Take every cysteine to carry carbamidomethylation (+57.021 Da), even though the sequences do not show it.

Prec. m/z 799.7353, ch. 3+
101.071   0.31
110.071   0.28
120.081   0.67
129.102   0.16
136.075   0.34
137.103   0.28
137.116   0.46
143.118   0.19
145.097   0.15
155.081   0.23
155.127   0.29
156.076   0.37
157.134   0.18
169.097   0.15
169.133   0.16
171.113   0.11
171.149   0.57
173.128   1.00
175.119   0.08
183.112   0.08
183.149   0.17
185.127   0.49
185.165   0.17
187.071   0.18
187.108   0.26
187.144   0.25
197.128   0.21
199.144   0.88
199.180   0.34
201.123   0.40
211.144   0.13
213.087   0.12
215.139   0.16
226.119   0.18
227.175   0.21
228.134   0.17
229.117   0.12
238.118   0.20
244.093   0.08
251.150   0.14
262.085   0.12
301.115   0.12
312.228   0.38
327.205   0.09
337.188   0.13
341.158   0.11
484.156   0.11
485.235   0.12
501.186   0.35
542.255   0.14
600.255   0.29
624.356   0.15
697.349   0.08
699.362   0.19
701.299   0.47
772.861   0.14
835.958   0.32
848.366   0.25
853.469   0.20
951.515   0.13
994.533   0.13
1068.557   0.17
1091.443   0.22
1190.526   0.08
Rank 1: VVIIDANQPGTVVDQFTVCNAH
Match confidence: near certain, 99%
Also possible: none
Mods: only the fixed ones
Precursor error: +1.9 ppm
Backbone bonds with an ion: 11 of 21
Protein: C-Jun-amino-terminal kinase-interacting protein 3 (MAPK8IP3, Q9UPT6)
Protein's organism: Homo sapiens
Observed mass: 2396.184 Da
Labelled peaks: y1 at 156.076, y3 at 341.158, y4 at 501.186, y5 at 600.255, y6 at 701.299, y7 at 848.366, y9 at 1091.443, y10 at 1190.526, y14^2 at 772.861, b2 at 199.144, b3 at 312.228, b8 at 853.469, y4-NH3 at 484.156, a2 at 171.149, int DAN at 301.115, immonium Q at 101.071, immonium H at 110.071, immonium F at 120.081

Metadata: Origin (species): Homo sapiens. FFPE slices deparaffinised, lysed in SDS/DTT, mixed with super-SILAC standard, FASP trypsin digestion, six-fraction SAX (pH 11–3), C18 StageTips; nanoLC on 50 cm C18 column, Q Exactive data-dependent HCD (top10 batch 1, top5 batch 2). Conditions of this sample: material: formalin-fixed paraffin-embedded tumor tissue; clinical group: diffuse large B-cell lymphoma; mixed: patient tumor and super-SILAC cell line standard; extract: tryptic peptides, strong anion exchange fractionation. The data were collected using HCD fragmentation.